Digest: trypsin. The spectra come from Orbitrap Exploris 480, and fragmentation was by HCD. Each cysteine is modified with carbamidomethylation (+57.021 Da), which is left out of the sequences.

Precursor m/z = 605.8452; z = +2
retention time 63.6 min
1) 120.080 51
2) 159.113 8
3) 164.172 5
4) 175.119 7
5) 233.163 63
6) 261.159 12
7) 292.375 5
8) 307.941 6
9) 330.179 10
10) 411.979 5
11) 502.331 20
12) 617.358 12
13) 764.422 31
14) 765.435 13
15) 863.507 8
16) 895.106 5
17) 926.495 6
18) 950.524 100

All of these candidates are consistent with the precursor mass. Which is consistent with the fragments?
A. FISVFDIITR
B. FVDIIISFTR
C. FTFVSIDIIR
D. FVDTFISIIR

A fits best. Match counts for b and y ions: 7 for A, 1 for B, 1 for C and 1 for D.

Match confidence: very strong, 99%
Annotated peaks: 120.080 Imm-F, 175.119 y1, 233.163 a2, 261.159 b2, 330.179 b3-18, 502.331 y4, 617.358 y5, 764.422 y6, 863.507 y7, 950.524 y8